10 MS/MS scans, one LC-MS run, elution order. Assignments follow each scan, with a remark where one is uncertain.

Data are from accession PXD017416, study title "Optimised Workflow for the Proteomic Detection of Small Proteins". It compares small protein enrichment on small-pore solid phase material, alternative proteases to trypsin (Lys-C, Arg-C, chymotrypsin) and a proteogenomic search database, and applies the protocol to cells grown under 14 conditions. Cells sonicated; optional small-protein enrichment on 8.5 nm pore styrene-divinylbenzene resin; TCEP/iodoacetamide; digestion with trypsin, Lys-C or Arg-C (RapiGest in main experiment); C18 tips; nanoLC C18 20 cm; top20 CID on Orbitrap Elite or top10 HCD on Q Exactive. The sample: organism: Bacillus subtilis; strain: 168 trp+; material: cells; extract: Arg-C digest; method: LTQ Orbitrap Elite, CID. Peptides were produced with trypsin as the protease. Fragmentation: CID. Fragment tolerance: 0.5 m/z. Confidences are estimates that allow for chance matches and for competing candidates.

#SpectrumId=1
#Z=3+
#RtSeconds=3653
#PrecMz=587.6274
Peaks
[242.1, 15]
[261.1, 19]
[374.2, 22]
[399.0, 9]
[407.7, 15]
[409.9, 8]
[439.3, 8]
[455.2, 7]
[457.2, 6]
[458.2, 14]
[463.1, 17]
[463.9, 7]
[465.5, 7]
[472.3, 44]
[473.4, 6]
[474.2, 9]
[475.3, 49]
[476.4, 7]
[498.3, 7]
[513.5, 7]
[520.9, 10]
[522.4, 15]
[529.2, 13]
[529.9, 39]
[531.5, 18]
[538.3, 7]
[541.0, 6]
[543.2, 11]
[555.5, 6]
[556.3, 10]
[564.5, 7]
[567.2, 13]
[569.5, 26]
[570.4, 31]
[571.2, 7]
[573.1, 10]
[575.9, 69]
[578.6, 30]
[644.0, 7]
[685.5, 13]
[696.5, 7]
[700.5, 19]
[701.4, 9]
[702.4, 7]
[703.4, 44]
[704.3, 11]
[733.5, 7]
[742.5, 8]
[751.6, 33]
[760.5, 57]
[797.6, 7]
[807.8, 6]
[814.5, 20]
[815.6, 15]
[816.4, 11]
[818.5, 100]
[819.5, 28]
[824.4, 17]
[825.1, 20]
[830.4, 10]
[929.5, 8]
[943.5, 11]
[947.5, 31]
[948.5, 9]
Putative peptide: IKAGGGTN[Deamidated]NEDDLTLGGK [80%]; alternatively IKAGGGTNN[Deamidated]EDDLTLGGK [15%]
Precursor neutral mass: 1759.860 Da
Fragment ions (first sequence): y8 = 818.5, y16 2+ = 760.5, y5 = 475.3, b10 2+ = 472.3, y7 = 703.4, b11 2+ = 529.9, y6-H2O = 570.4, y9 = 947.5, y8 iso1 = 819.5, y4 = 374.2, b9 = 814.5, b8 = 700.5, y3 = 261.1, y10 2+ = 531.5, y17 2+ = 824.4, b9 2+ = 407.7, y10-H2O 2+ = 522.4, b2 = 242.1, b14-H2O 2+ or y7-H2O = 685.5, y7 iso1 = 704.3, b10 = 943.5, b11-H2O 2+ = 520.9, b8 iso1 = 701.4, y9 2+ = 474.2, y9 iso1 = 948.5, y8 2+ = 409.9, y6-H2O iso1 = 571.2, y14 2+ = 696.5, b13 2+ = 644.0, y5 iso1 = 476.4, y5-H2O = 457.2, b17 2+ = 807.8

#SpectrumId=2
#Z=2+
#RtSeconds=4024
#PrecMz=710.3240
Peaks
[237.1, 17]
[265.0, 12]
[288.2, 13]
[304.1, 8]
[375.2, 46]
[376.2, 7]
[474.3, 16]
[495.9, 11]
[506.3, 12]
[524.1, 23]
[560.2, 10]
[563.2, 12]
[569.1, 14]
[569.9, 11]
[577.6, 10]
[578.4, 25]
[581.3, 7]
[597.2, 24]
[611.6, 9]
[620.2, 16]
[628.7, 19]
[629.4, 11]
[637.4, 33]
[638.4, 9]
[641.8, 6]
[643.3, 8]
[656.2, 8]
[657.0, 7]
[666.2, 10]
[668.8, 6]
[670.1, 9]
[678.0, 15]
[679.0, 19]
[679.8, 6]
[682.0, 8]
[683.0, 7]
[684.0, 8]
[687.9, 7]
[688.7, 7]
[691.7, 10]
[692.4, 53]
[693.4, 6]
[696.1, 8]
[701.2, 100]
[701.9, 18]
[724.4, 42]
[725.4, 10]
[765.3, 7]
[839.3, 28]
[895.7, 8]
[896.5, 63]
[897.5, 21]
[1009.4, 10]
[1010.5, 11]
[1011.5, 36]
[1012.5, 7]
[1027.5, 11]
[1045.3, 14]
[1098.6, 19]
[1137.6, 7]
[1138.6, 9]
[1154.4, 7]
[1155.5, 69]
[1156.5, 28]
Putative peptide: YTGSDGN[Deamidated]SYVSIR [99%]
Precursor mass error: +1.4 ppm
Bond coverage: 11 of 12
Precursor neutral mass: 1418.633 Da
Fragment ions: parent-H2O 2+ = 701.2, y11 = 1155.5, y8 = 896.5, y3 = 375.2, y6 = 724.4, y9 = 1011.5, y5 = 637.4, y11 iso1 = 1156.5, y7 = 839.3, y11 2+ = 578.4, b5 = 524.1, y8 iso1 = 897.5, y10 = 1098.6, y12 2+ = 628.7, a2 = 237.1, y4 = 474.3, b10 = 1045.3, y2 = 288.2, y9 2+ = 506.3, b2 = 265.0, b6-H2O = 563.2, b10-H2O = 1027.5, y6 iso1 = 725.4, y5 iso1 = 638.4, b7 = 696.1, b3-H2O = 304.1, b8-H2O = 765.3, y11-H2O = 1137.6, y9 iso1 = 1012.5, y3 iso1 = 376.2, b6 = 581.3

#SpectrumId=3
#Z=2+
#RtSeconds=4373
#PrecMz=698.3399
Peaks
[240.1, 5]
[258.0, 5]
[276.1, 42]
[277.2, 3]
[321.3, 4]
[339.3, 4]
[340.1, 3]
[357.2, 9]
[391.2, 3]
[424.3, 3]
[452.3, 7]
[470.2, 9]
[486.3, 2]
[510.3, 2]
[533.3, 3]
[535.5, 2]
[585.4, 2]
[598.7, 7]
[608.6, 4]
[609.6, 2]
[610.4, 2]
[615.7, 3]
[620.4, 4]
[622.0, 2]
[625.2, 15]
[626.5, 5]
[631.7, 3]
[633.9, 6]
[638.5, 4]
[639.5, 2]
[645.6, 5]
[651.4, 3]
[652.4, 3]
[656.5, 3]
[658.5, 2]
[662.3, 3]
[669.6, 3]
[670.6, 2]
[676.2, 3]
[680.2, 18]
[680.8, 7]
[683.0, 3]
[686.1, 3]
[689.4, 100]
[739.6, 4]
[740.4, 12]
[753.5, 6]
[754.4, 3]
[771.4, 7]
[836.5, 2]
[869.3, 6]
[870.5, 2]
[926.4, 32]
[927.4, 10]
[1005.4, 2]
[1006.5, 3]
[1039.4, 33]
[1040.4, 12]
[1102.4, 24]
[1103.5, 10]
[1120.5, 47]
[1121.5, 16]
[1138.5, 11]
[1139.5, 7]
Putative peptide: EKVLGEDFSDTR [99%]
Precursor mass error: -1.8 ppm
Bond coverage: 8 of 11
Precursor neutral mass: 1394.665 Da
Termini: one end was not made by the enzyme
Fragment ions: parent-H2O 2+ = 689.4, b10 = 1120.5, y2 = 276.1, y9 = 1039.4, y8 = 926.4, b10-H2O = 1102.4, y5 = 625.2, y6 = 740.4, y9 iso1 = 1040.4, y10 = 1138.5, y8 iso1 = 927.4, b3 = 357.2, b4 = 470.2, y10 iso1 = 1139.5, b7 = 771.4, b4-H2O = 452.3, y7 = 869.3, b2-H2O = 240.1, b3-H2O = 339.3, y3 = 391.2, y7 iso1 = 870.5, b9 = 1005.4, b5-NH3 = 510.3

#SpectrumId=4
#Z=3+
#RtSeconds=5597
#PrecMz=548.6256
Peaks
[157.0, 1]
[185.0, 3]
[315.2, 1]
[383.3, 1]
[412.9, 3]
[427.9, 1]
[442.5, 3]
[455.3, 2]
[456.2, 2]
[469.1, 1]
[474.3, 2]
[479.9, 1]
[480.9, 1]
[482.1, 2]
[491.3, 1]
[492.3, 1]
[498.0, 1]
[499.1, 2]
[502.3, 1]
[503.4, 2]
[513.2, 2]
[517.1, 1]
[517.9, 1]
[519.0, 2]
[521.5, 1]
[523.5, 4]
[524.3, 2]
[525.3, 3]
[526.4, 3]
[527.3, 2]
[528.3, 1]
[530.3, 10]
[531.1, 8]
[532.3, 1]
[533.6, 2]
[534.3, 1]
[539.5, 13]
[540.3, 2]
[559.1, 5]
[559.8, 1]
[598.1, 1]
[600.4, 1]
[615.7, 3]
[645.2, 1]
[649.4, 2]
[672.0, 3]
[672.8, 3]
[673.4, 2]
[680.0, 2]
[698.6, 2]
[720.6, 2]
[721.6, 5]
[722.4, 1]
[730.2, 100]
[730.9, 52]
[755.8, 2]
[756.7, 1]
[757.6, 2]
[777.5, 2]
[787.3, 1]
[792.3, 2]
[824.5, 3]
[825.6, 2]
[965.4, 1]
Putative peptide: AIDNLAVNLSNEN[Deamidated]KK [55%]; alternatively AIDNLAVNLSN[Deamidated]ENKK [30%]; alternatively AIDNLAVN[Deamidated]LSNENKK [10%]
Precursor neutral mass: 1642.855 Da
Fragment ions (first sequence): y13 2+ = 730.2, y13-H2O 2+ = 721.6, y14 3+ = 525.3, b2 = 185.0

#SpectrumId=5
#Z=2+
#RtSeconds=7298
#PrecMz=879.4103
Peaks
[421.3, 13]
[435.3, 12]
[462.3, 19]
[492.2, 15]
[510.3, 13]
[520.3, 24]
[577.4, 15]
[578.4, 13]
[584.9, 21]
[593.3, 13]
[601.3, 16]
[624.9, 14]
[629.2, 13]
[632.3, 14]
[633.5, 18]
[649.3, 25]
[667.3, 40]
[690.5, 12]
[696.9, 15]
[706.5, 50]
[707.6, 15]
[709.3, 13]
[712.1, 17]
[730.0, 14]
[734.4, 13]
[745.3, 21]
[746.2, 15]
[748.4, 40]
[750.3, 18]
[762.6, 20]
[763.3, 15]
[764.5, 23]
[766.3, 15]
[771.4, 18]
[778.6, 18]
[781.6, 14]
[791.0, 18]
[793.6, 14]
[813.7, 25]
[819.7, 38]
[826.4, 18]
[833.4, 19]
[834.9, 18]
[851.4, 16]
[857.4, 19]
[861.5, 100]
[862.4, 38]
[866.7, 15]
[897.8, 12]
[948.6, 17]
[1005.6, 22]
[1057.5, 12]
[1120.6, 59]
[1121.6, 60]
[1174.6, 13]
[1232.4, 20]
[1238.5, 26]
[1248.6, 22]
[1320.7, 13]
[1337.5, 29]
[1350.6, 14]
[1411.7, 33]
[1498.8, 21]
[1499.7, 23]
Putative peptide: MQSYQN[Deamidated]GEIDAVFVR [99%]
Precursor mass error: -1.7 ppm
Bond coverage: 9 of 14
Precursor neutral mass: 1756.806 Da
Fragment ions: y10 = 1120.6, y6 or y12 2+ = 706.5, y7 = 819.7, y12 = 1411.7, b12 = 1337.5, b11 = 1238.5, y4 = 520.3, y13 iso1 = 1499.7, y9 = 1005.6, y11 = 1248.6, y13 = 1498.8, y8 = 948.6, b4-H2O = 492.2, y11 2+ = 624.9, y3 = 421.3, b4 = 510.3

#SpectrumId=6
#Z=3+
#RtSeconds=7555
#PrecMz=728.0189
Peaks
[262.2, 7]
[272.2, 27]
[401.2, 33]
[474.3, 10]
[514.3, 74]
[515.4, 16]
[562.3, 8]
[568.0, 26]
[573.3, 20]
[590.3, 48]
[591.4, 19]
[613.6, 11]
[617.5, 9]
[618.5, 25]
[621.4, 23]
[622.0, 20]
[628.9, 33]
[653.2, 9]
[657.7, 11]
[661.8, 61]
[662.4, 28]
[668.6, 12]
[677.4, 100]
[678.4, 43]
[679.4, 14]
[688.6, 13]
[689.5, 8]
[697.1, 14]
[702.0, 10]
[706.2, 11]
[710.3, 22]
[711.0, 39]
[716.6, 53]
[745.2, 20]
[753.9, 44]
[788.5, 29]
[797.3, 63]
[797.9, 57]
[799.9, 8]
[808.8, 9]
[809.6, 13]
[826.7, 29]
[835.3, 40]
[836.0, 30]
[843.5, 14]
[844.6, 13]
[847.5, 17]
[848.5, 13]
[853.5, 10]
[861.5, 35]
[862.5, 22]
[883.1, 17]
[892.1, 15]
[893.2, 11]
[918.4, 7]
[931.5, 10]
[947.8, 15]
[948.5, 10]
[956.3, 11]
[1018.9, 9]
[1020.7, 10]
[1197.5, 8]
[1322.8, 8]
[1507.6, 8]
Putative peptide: FNTNIN[Deamidated]GVSTDNGGLYIEPR [80%]; alternatively FNTNINGVSTDN[Deamidated]GGLYIEPR [10%]
Precursor neutral mass: 2181.035 Da
Fragment ions (first sequence): y5 = 677.4, y4 = 514.3, y15 2+ = 797.3, y12 2+ = 661.8, b5 = 590.3, y5 iso1 = 678.4, b16 2+ = 835.3, y13 2+ = 711.0, b8 = 861.5, y3 = 401.2, y2 = 272.2, b8 iso1 = 862.5, b5-NH3 = 573.3, b5 iso1 = 591.4, y7 = 847.5, y4 iso1 = 515.4, b8-H2O = 843.5, b14 2+ = 697.1, b13 2+ = 668.6, b18 2+ = 956.3, b9-NH3 = 931.5, y13-H2O 2+ = 702.0, y16 2+ = 853.5, a5 = 562.3, b2 = 262.2

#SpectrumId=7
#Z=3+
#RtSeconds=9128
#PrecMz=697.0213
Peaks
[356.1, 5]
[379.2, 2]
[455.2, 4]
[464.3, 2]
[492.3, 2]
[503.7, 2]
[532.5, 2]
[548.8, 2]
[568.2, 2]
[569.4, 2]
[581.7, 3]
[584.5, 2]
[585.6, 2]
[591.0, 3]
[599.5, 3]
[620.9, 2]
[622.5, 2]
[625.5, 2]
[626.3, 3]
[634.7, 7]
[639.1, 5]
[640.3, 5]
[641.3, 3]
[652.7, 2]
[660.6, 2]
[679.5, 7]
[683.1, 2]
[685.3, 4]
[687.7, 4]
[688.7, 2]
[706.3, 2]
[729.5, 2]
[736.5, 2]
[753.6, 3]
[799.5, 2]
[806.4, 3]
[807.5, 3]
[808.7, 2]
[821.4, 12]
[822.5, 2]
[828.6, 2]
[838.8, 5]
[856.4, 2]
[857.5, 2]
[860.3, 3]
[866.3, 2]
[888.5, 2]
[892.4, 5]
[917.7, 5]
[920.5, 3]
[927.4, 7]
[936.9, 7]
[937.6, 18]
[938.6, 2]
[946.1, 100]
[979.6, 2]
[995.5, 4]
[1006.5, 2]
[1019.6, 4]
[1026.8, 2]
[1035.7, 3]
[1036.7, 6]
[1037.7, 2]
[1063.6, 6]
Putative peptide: VVGN[Deamidated]DKALEVGNADDVLTMK [90%]
Precursor mass error: +0.6 ppm
Bond coverage: 11 of 19
Precursor neutral mass: 2088.042 Da
Fragment ions: y18 2+ = 946.1, y18-NH3 2+ = 937.6, y7 = 821.4, b9 = 927.4, y10 = 1063.6, y8 = 892.4, b7 = 685.3, y19 2+ = 995.5, y7 iso1 = 822.5, y3 = 379.2, y6 = 706.3, y4 = 492.3, y9 = 1006.5

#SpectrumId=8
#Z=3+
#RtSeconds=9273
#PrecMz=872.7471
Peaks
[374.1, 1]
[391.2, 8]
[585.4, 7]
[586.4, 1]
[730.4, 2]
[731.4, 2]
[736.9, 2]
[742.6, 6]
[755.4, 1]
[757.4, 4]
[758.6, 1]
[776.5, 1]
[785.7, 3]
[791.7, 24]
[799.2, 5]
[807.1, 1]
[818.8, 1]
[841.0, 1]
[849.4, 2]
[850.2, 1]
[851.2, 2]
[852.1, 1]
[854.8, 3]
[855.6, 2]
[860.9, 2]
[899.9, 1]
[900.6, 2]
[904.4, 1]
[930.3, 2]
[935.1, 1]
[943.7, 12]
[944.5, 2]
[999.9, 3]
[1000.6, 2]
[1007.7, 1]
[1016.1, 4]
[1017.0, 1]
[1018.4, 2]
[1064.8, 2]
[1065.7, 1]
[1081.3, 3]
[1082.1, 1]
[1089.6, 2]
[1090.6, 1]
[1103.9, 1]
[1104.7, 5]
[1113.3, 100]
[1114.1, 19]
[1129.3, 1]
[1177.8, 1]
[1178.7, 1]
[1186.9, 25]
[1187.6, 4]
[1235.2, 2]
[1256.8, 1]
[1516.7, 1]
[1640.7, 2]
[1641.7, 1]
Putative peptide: NEFPEISTTSKYEANM[Oxidation]GDPEVLK picked at isotope +1 [99%]
Bond coverage: 6 of 22
Precursor neutral mass: 2615.219 Da (M+1 peak)
Fragment ions: y20 2+ = 1113.3, y21 2+ = 1186.9, y21 3+ = 791.7, y17 2+ = 943.7, b3 = 391.2, y5 = 585.4, y20 3+ = 742.6, b18 2+ = 1016.1, y7 = 757.4, y18 2+ = 999.9, b6 = 730.4, b16 2+ = 930.3, b6 iso1 = 731.4, y5 iso1 = 586.4, y7 iso1 = 758.6

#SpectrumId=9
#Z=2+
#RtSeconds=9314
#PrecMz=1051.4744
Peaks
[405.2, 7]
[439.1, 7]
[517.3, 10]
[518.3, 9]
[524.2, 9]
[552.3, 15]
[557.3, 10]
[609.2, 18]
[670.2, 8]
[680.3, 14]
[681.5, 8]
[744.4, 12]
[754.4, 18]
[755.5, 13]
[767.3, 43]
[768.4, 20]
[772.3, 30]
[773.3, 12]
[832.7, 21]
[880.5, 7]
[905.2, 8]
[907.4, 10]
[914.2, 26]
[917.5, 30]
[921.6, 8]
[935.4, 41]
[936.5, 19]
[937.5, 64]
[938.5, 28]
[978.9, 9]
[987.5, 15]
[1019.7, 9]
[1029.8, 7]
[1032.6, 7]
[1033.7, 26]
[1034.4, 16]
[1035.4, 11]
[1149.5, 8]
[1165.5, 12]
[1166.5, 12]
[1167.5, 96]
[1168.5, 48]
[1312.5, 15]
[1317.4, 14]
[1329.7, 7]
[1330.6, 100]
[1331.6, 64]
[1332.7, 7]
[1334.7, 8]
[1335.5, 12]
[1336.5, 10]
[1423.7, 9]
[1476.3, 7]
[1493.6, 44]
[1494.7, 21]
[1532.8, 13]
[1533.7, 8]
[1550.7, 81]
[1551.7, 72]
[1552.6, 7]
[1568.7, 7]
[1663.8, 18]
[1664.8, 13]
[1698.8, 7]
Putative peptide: AGFYLGYYN[Deamidated]DGLSYLNDR [98%]
Precursor mass error: -4.1 ppm
Bond coverage: 13 of 17
Precursor neutral mass: 2100.934 Da
Fragment ions: y11 = 1330.6, y10 = 1167.5, y13 = 1550.7, y13 iso1 = 1551.7, y11 iso1 = 1331.6, y8 = 937.5, y10 iso1 = 1168.5, y12 = 1493.6, y6 = 767.3, b8 = 935.4, b8-H2O = 917.5, b7 = 772.3, y8 iso1 = 938.5, y15 2+ = 914.2, y12 iso1 = 1494.7, y14 2+ = 832.7, y6 iso1 = 768.4, b8 iso1 = 936.5, b7-H2O = 754.4, y14 = 1663.8, b6 = 609.2, y9-H2O = 1034.4, b5 = 552.3, y11-H2O = 1312.5, y16 2+ = 987.5, y5 = 680.3, y14 iso1 = 1664.8, a7 = 744.4, b12 = 1335.5, b7 iso1 = 773.3, b10 = 1165.5, y9-H2O iso1 = 1035.4, b12 iso1 = 1336.5, y4 = 517.3, a8 = 907.4, y10-H2O = 1149.5, b9-H2O = 1032.6, b15 = 1698.8, y7 = 880.5, b14-NH3 = 1568.7, b4 = 439.1

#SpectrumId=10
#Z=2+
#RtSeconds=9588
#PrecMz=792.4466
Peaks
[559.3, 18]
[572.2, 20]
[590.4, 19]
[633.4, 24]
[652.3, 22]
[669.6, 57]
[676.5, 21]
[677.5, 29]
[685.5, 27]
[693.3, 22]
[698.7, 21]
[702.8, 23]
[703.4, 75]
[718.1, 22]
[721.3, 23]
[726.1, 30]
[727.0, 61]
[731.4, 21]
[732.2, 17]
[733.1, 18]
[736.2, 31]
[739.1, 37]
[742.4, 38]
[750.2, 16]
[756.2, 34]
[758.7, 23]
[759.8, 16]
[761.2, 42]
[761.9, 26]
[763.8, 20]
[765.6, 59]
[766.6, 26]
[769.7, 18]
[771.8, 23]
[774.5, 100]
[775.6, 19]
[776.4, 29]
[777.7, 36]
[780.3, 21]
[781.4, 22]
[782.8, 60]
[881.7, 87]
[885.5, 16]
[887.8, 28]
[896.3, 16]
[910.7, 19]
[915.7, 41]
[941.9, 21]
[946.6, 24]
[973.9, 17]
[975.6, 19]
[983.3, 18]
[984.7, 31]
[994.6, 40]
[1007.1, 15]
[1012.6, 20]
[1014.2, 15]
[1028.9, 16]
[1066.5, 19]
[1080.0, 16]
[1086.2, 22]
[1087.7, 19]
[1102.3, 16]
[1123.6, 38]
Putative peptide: VIDNNIIVLEDLTL [65%]
Precursor neutral mass: 1582.879 Da
Fragment ions: b8 = 881.7, y6 = 703.4, b6 = 669.6, y8 = 915.7, b9 = 994.6, b10 = 1123.6, y6-H2O = 685.5, b6-NH3 = 652.3, y5 = 590.4, y9 = 1028.9